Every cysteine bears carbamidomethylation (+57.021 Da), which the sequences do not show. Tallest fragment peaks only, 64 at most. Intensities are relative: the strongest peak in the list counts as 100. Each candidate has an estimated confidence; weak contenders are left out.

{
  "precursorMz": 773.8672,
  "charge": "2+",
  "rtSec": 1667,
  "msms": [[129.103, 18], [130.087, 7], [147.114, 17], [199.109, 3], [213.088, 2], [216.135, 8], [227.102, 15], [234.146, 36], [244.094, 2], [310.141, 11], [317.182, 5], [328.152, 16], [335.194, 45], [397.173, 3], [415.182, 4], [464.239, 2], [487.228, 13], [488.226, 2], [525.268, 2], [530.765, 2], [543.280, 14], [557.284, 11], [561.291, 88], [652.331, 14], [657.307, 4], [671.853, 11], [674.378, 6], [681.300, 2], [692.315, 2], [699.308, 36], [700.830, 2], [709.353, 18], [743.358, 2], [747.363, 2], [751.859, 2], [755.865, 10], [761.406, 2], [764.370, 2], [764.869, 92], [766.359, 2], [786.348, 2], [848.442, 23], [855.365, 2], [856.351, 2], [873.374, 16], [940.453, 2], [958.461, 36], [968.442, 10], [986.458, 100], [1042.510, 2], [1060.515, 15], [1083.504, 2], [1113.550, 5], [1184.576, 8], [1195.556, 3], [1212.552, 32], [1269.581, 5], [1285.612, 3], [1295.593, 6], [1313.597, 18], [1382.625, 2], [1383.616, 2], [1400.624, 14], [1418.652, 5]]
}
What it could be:
* ENSRPDSSLPETSK, probable, 90%
Mass error: -4.7 ppm; Precursor neutral mass: 1545.720 Da
Marked peaks: {"y1-18": 129.103, "y1-17": 130.087, "y1": 147.114, "PE-28 internal": 199.109, "PD internal": 213.088, "y2-18": 216.135, "PE internal": 227.102, "y2": 234.146, "b2": 244.094, "PET-18 internal": 310.141, "y3-18": 317.182, "PET internal": 328.152, "y3": 335.194, "PETS internal": 415.182, "y4": 464.239, "b4": 487.228, "y10^2": 530.765, "y5-18": 543.280, "y5": 561.291, "y12^2": 652.331, "b12^2": 657.307, "y6": 674.378, "b6-18": 681.300, "b13-17^2": 692.315, "b6": 699.308, "b13^2": 700.830, "y13^2": 709.353, "y7": 761.406, "parent-18^2": 764.869, "b7": 786.348, "y8": 848.442, "b8-18": 855.365, "b8-17": 856.351, "b8": 873.374, "a9": 958.461, "b9-18": 968.442, "b9": 986.458, "y10-18": 1042.510, "y10": 1060.515, "b10": 1083.504, "b11": 1212.552, "a12": 1285.612, "b12-18": 1295.593, "b12": 1313.597, "b13-18": 1382.625, "b13-17": 1383.616, "b13": 1400.624}

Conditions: This one is from Homo sapiens. Proteolysis: trypsin. For these spectra the fragmentation method was HCD.